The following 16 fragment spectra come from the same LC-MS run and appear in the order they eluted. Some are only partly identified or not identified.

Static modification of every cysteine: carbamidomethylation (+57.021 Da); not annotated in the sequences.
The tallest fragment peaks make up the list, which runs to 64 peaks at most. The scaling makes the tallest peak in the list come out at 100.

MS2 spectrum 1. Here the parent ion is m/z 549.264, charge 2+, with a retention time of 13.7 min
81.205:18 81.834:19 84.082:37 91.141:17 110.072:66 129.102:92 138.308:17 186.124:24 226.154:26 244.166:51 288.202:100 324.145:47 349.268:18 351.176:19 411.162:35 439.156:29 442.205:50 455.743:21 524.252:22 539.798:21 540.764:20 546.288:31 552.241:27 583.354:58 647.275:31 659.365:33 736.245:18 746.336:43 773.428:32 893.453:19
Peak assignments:
mz,ion
244.166,y2
546.288,y5
659.365,y6
439.156,b4
552.241,b5
129.102,y1-18
226.154,y2-18
893.453,y8-18
411.162,a4
84.082,Imm-K-17
110.072,Imm-H
Proposed peptides:
  GEDHISNTPK (prob. 0.90)
Matched intensity: 43%
Protein's organism: Bacillus atrophaeus
Measured neutral mass: 1096.513 Da
Residues whose order the peaks leave open: G1-H4, S6-T8, P9-K10

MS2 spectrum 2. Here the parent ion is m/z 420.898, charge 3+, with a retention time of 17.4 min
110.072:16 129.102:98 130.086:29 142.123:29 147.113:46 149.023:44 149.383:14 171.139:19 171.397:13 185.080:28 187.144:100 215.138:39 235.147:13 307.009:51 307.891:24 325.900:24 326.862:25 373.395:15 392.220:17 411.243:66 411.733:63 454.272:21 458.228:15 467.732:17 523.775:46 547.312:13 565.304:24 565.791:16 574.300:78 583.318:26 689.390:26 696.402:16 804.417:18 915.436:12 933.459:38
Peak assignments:
mz,ion
147.113,y1
689.390,y5
804.417,y6
933.459,y7
523.775,y8^2
574.300,y9^2
215.138,b2
129.102,y1-18
130.086,y1-17
458.228,y7-18^2
565.791,y9-17^2
187.144,a2
Proposed peptides:
  ITIEDKREEK (prob. 0.99)
Matched intensity: 48%
Protein's organism: Bacillus atrophaeus
Measured neutral mass: 1259.672 Da
Residues whose order the peaks leave open: K6-E9

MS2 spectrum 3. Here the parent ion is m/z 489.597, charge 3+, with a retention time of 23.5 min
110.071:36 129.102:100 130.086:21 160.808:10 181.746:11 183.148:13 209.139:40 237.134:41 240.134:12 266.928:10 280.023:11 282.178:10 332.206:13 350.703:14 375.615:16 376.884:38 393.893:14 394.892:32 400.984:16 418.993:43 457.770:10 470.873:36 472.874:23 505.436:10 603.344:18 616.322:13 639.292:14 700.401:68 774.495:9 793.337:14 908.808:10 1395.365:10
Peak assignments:
mz,ion
603.344,y6
700.401,y7
350.703,y7^2
237.134,b2
639.292,b5
129.102,y1-18
130.086,y1-17
332.206,b3-18
616.322,b11-18^2
209.139,a2
110.071,Imm-H
Proposed peptides:
  HVLCEKPLASNAK (prob. 0.90)
Matched intensity: 51%
Protein's organism: Bacillus atrophaeus
Measured neutral mass: 1465.769 Da
Residues whose order the peaks leave open: H1-V2, L3-E5, L8-K13

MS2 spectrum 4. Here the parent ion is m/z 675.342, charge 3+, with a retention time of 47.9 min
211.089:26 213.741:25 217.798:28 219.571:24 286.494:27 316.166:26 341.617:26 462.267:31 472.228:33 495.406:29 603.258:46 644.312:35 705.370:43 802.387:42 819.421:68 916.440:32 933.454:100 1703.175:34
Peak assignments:
mz,ion
705.370,y6
819.421,y7
933.454,y8
802.387,y7-17
916.440,y8-17
Proposed peptides:
  LKNINM(+15.99)TM(+15.99)INNTNTELK (prob. 0.60)
  something unlisted (prob. 0.40)
Measured neutral mass: 2023.004 Da

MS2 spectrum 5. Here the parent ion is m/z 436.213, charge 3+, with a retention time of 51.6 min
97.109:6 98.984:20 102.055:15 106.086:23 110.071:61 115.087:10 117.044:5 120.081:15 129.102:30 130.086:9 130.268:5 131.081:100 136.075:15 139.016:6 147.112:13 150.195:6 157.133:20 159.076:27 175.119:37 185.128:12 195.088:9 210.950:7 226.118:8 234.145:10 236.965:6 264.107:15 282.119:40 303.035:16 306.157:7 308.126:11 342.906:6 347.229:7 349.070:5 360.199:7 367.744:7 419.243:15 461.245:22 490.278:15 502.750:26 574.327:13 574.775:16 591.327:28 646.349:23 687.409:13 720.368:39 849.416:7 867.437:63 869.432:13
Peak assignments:
mz,ion
175.119,y1
306.157,y2
419.243,y3
490.278,y4
591.327,y5
720.368,y6
867.437,y7
502.750,y8^2
574.775,y10^2
159.076,b2
849.416,y7-18
131.081,a2
195.088,int. GH
264.107,int. SGH-18
282.119,int. SGH
102.055,Imm-E
110.071,Imm-H
120.081,Imm-F
Proposed peptides:
  SASGHFETALMR (prob. 0.99)
Matched intensity: 60%
Protein's organism: Bacillus atrophaeus
Measured neutral mass: 1305.617 Da
Residues whose order the peaks leave open: S1-A2, S3-G4
Apparently also in the isolation window: AIIITGAGR (2+), giving b2 185.128, y4 360.199, y5 461.245, y6 574.327, y7 687.409

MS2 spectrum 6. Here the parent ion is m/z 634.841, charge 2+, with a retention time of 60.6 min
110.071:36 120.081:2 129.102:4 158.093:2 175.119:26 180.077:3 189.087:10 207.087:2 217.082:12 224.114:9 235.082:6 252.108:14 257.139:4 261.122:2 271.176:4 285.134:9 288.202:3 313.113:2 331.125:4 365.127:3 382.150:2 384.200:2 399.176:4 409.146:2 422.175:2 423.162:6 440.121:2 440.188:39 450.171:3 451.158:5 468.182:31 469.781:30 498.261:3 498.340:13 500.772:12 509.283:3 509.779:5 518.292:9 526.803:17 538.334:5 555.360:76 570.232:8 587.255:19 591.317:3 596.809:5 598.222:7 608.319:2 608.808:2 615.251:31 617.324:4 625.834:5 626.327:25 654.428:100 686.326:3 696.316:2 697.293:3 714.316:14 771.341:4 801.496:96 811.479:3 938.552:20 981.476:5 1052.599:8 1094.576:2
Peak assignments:
mz,ion
175.119,y1
288.202,y2
498.340,y4
555.360,y5
654.428,y6
801.496,y7
938.552,y8
469.781,y8^2
1052.599,y9
526.803,y9^2
217.082,b2
331.125,b3
468.182,b4
615.251,b5
714.316,b6
771.341,b7
981.476,b9
158.093,y1-17
271.176,y2-17
538.334,y5-17
518.292,y9-17^2
313.113,b3-18
450.171,b4-18
451.158,b4-17
598.222,b5-17
697.293,b6-17
189.087,a2
440.188,a4
587.255,a5
686.326,a6
625.834,precursor-18^2
626.327,precursor-17^2
224.114,int. NH-28
252.108,int. NH
257.139,int. HF-28
285.134,int. HF
384.200,int. HFV
399.176,int. NHF
110.071,Imm-H
120.081,Imm-F
Proposed peptides:
  SENHFVGPLIR (prob. 0.99)
Matched intensity: 89%
Protein's organism: Bacillus atrophaeus
Measured neutral mass: 1267.667 Da
Residues whose order the peaks leave open: S1-E2, P8-L9

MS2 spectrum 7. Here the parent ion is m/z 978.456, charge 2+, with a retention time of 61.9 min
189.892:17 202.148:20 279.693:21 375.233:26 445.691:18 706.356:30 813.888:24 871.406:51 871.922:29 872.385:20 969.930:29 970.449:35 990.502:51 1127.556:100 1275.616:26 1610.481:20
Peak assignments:
mz,ion
375.233,y3
990.502,y8
1127.556,y9
706.356,y11^2
813.888,y13^2
871.406,y14^2
969.930,precursor-17^2
Proposed peptides:
  VDDTNHFHCLNEVSIR (prob. 0.90)
Matched intensity: 60%
Protein's organism: Bacillus atrophaeus
Measured neutral mass: 1954.897 Da
Residues whose order the peaks leave open: V1-D2, T4-N5, H6-F7, C9-V13, S14-R16

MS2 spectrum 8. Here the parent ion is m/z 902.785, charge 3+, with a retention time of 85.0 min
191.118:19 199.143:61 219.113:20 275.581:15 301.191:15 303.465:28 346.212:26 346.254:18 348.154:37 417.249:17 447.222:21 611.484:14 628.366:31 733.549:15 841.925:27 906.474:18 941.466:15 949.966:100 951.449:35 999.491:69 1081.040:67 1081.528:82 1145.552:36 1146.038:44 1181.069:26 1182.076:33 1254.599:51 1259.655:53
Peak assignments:
mz,ion
628.366,y6
1259.655,y11
841.925,y15^2
949.966,y17^2
999.491,y18^2
1081.040,y19^2
1145.552,y20^2
1181.069,y21^2
1254.599,y22^2
199.143,b2
346.212,b3
417.249,b4
191.118,int. FA-28
219.113,int. FA
348.154,int. FAE
447.222,int. VFAE
Proposed peptides:
  VVFAEYVSEATNHPNYEKPIEAAK (prob. 0.90)
Matched intensity: 67%
Protein's organism: Bacillus atrophaeus
Measured neutral mass: 2705.333 Da
Residues whose order the peaks leave open: S8-E9, A10-H13, P14-K18, P19-K24

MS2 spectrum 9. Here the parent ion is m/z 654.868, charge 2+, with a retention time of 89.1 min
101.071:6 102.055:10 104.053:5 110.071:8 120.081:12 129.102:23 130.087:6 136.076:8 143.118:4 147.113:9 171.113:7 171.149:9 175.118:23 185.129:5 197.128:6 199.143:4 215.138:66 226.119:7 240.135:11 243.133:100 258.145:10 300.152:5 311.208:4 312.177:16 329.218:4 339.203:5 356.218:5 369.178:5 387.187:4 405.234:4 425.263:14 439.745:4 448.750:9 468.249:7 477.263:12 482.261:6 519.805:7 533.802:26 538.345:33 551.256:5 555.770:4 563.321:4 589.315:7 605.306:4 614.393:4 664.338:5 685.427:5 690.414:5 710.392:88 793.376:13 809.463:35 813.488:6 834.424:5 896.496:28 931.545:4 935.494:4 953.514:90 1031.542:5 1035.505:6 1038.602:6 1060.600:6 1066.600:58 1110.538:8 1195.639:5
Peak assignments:
mz,ion
175.118,y1
312.177,y2
425.263,y3
538.345,y4
710.392,y6
809.463,y7
405.234,y7^2
896.496,y8
448.750,y8^2
953.514,y9
477.263,y9^2
1066.600,y10
533.802,y10^2
1195.639,y11
243.133,b2
356.218,b3
439.745,y8-18^2
589.315,y11-18^2
482.261,b5-18
215.138,a2
143.118,int. LG-28
171.113,int. LG
240.135,int. LGS-18
258.145,int. LGS
300.152,int. ELG
387.187,int. ELGS
102.055,Imm-E
110.071,Imm-H
Proposed peptides:
  LELGSVGDIIHR (prob. 0.99)
Matched intensity: 75%
Protein's organism: Bacillus atrophaeus
Measured neutral mass: 1307.721 Da
Residues whose order the peaks leave open: G7-D8

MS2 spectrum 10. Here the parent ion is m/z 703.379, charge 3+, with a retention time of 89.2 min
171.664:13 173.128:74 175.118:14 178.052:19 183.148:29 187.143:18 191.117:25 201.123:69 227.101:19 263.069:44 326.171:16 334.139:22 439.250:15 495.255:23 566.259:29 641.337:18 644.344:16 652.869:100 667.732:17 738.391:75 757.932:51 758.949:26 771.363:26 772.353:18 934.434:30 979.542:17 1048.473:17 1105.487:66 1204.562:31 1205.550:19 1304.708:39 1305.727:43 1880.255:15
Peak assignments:
mz,ion
641.337,y5
738.391,y6
652.869,y11^2
757.932,y13^2
334.139,b3
191.117,a2
326.171,int. PEV
Proposed peptides:
  FADM(+15.99)LPIPEVLKPHQQTK (prob. 0.90)
Matched intensity: 29%
Protein's organism: Bacillus atrophaeus
Measured neutral mass: 2107.115 Da
Residues whose order the peaks leave open: F1-D3, M4-L5, P6-I7, P8-K12, H14-K18
Apparently also in the isolation window: SLVGNYFEYQGK (2+), giving b2 201.123, y4 495.255, y6 771.363, y7 934.434, y8 1048.473, y9 1105.487, y10 1204.562

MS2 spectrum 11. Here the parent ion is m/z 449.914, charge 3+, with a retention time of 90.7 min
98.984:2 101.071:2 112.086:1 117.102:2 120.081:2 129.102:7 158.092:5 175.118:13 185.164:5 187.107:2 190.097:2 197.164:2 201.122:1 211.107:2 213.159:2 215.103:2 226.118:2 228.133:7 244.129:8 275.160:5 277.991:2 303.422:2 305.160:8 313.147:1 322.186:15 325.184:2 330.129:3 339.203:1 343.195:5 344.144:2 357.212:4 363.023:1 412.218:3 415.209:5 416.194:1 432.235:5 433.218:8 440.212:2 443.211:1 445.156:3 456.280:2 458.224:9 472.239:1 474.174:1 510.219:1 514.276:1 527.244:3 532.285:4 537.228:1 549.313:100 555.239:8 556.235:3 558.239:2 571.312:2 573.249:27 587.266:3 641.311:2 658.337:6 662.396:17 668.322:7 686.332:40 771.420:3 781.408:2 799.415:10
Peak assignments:
mz,ion
175.118,y1
322.186,y2
549.313,y4
275.160,y4^2
662.396,y5
244.129,b2
343.195,b3
458.224,b4
573.249,b5
686.332,b6
799.415,b7
158.092,y1-17
305.160,y2-17
432.235,y3-18
433.218,y3-17
532.285,y4-17
226.118,b2-18
325.184,b3-18
440.212,b4-18
555.239,b5-18
668.322,b6-18
781.408,b7-18
658.337,a6
771.420,a7
185.164,int. IV-28
187.107,int. DV-28
213.159,int. IV
215.103,int. DV
228.133,int. VQ
330.129,int. DVD
344.144,int. DDL
443.211,int. VDDL
445.156,int. DVDD
101.071,Imm-Q
112.086,Imm-R-17
120.081,Imm-F
Proposed peptides:
  KDVDDLIVQFR (prob. 0.99)
Matched intensity: 85%
Protein's organism: Bacillus atrophaeus
Measured neutral mass: 1346.720 Da
Residues whose order the peaks leave open: K1-D2, V8-Q9

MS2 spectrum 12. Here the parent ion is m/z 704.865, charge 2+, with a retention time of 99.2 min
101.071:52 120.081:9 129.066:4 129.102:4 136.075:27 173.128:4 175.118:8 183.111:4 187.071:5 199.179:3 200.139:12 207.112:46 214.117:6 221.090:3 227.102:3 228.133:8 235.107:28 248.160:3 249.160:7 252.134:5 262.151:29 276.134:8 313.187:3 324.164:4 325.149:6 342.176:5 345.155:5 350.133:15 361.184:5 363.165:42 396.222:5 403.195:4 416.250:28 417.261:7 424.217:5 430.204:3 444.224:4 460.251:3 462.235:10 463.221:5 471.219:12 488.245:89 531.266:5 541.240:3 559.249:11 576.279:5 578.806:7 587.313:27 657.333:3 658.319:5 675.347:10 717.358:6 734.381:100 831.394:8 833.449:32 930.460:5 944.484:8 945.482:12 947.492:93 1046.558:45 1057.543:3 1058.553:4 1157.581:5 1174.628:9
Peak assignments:
mz,ion
175.118,y1
262.151,y2
488.245,y4
587.313,y5
734.381,y6
833.449,y7
947.492,y8
1046.558,y9
1174.628,y10
235.107,b2
363.165,b3
462.235,b4
576.279,b5
675.347,b6
471.219,y4-17
717.358,y6-17
930.460,y8-17
578.806,y10-18^2
345.155,b3-18
444.224,b4-18
559.249,b5-17
657.333,b6-18
658.319,b6-17
207.112,a2
200.139,int. QV-28
214.117,int. VN
227.102,int. PE
228.133,int. QV
276.134,int. FQ
313.187,int. VNV
342.176,int. QVN
361.184,int. NVF
460.251,int. VNVF
101.071,Imm-Q
120.081,Imm-F
Proposed peptides:
  SFQVNVFVPESR (prob. 0.99)
Matched intensity: 79%
Protein's organism: Bacillus atrophaeus
Measured neutral mass: 1407.715 Da
Residues whose order the peaks leave open: S1-F2, P9-E10

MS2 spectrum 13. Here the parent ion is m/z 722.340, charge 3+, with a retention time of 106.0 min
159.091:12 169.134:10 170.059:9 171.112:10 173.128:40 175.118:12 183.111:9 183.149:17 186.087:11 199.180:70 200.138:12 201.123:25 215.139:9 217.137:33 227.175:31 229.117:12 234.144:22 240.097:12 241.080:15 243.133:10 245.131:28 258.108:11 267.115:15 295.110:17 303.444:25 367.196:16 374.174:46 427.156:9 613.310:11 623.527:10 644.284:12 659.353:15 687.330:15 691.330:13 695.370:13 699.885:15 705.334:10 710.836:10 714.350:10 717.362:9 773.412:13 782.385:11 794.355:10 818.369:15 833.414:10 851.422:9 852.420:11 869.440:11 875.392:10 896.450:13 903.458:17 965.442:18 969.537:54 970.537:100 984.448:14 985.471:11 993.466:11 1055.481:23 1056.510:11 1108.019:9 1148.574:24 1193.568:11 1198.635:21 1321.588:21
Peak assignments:
mz,ion
175.118,y1
687.330,y5
818.369,y6
965.442,y7
1193.568,y9
1321.588,y10
710.836,y11^2
875.392,y14^2
201.123,b2
183.111,b2-18
173.128,a2
Proposed peptides:
  SIQSAEEVQDLFMNHNFR (prob. 0.99)
Matched intensity: 16%
Protein's organism: Bacillus atrophaeus
Measured neutral mass: 2163.998 Da
Residues whose order the peaks leave open: S1-I2, Q3-S4, A5-E7, D10-L11, N14-F17

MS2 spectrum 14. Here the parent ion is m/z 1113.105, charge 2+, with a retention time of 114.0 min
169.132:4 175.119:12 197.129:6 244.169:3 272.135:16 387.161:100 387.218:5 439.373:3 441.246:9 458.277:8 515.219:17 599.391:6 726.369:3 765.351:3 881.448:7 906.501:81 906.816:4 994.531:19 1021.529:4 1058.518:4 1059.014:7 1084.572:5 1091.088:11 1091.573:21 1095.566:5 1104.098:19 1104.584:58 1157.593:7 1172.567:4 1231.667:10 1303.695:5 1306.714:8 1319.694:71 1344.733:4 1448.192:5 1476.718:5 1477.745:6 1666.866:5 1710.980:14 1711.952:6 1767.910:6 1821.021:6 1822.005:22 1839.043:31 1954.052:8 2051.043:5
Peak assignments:
mz,ion
175.119,y1
458.277,y4
906.501,y8
1021.529,y9
1231.667,y11
1344.733,y12
1710.980,y16
1839.043,y17
1954.052,y18
272.135,b2
387.161,b3
515.219,b4
881.448,b8
994.531,b9
1091.573,b10
1319.694,b12
1666.866,b15
1767.910,b16
2051.043,b19
441.246,y4-17
1821.021,y17-18
1822.005,y17-17
765.351,b7-17
1104.098,precursor-18^2
1104.584,precursor-17^2
169.132,int. PV-28
197.129,int. PV
Proposed peptides:
  RDDQPIGVIPIDSIFTPVSR (prob. 0.99)
Matched intensity: 85%
Protein's organism: Bacillus atrophaeus
Measured neutral mass: 2224.195 Da
Residues whose order the peaks leave open: R1-D2, P5-V8, S13-F15, P17-S19

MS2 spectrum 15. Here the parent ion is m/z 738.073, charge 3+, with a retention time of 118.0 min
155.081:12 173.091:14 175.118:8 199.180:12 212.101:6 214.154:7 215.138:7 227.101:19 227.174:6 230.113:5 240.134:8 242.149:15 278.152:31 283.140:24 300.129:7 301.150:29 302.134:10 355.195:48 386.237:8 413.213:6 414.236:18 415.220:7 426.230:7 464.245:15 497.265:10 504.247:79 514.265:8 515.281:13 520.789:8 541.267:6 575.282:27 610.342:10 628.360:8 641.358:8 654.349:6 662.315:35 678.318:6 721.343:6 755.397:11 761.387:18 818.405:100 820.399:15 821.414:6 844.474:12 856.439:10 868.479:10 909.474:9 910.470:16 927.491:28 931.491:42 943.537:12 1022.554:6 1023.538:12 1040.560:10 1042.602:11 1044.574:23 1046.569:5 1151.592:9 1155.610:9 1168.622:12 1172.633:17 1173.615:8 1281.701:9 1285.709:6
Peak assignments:
mz,ion
278.152,y2
504.247,y4
575.282,y5
662.315,y6
761.387,y7
818.405,y8
931.491,y9
1044.574,y10
1172.633,y11
1285.709,y12
173.091,b2
301.150,b3
414.236,b4
515.281,b5
628.360,b6
856.439,b8
927.491,b9
1040.560,b10
1168.622,b11
1281.701,b12
1155.610,y11-17
155.081,b2-18
283.140,b3-18
497.265,b5-18
909.474,b9-18
910.470,b9-17
1022.554,b10-18
1023.538,b10-17
1151.592,b11-17
386.237,a4
199.180,int. LI-28
212.101,int. TQ-18
214.154,int. QI-28
215.138,int. IT
227.101,int. PE
227.174,int. LI
230.113,int. TQ
242.149,int. QI
300.129,int. NNA
355.195,int. PEK
413.213,int. LNNA
426.230,int. APEK
Proposed peptides:
  ATQITLNNALQLIGVSAPEKM (prob. 0.99)
Matched intensity: 80%
Protein's organism: Bacillus atrophaeus
Measured neutral mass: 2211.197 Da
Residues whose order the peaks leave open: A1-T2, P18-E19, K20-M21

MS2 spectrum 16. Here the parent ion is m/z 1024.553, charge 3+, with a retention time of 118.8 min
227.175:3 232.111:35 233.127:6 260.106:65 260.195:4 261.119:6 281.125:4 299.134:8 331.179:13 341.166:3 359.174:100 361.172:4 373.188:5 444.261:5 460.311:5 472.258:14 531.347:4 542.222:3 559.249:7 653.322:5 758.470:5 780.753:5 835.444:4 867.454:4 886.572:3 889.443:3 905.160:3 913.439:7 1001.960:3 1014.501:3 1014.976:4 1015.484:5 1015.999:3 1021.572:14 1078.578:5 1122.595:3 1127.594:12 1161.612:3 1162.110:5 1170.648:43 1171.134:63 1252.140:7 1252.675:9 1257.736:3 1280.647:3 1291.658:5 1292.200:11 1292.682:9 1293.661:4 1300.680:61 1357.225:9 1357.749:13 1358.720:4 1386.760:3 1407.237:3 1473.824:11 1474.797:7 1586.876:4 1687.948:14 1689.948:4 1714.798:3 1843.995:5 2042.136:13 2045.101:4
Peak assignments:
mz,ion
260.195,y2
460.311,y4
531.347,y5
758.470,y7
886.572,y8
1257.736,y11
1386.760,y12
1473.824,y13
1586.876,y14
1687.948,y15
2042.136,y19
1021.572,y19^2
1078.578,y20^2
1170.648,y22^2
1300.680,y24^2
1357.225,y25^2
905.160,y25^3
260.106,b2
359.174,b3
472.258,b4
1161.612,y22-18^2
1162.110,y22-17^2
1292.200,y24-17^2
341.166,b3-18
232.111,a2
331.179,a3
444.261,a4
227.175,int. LL
281.125,int. PSN-18
299.134,int. PSN
559.249,int. PYPSN
Proposed peptides:
  CVVLPYPSNPTGVTLSEEELKNIASLLK (prob. 0.99)
Matched intensity: 68%
Protein's organism: Bacillus atrophaeus
Measured neutral mass: 3070.637 Da
Residues whose order the peaks leave open: C1-V2, P5-Y6, P7-S8, P10-V13, E18-L20, N22-I23, S25-L26, L27-K28

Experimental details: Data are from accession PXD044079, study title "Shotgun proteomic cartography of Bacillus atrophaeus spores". This one is from Bacillus atrophaeus ATCC 9372. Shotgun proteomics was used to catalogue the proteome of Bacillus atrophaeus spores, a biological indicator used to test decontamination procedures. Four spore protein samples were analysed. Digestion protease: trypsin. Instrument of acquisition: Q Exactive HF.